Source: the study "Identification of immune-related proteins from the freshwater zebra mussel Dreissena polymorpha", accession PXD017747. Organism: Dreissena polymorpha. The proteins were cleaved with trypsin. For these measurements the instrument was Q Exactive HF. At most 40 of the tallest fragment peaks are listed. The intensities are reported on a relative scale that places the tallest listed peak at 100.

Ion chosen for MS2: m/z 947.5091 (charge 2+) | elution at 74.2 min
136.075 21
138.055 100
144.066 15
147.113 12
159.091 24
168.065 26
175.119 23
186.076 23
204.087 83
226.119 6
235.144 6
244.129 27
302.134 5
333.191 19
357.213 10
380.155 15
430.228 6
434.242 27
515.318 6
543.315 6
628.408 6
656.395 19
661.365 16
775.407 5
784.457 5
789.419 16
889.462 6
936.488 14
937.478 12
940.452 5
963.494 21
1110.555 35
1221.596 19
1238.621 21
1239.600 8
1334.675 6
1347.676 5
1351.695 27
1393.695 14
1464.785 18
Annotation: 147.113 y1 +K, 333.191 y2 +W, 434.242 y3 +T, 661.365 y6 +GGI, 775.407 y7 +N, 963.494 y9 +ST, 1110.555 y10 +F, 1238.621 y11 +Q, 1351.695 y12 +L, 1464.785 y13 +L, 244.129 b2 +KD, 430.228 b4 +SV, 543.315 b5 +L, 656.395 b6 +L, 784.457 b7 +Q, 1347.676 b13, 1221.596 y11-17, 1334.675 y12-17, 226.119 b2-18, 515.318 a5, 302.134 DSV internal, 159.091 imm. W
ID: KDSVLLQFSTNGGITWK 99%
Calculated mass: 1892.9996 Da
Bond coverage: 12 of 16
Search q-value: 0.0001
Order taken from the database: K1-D2, S3-V4, S9-T10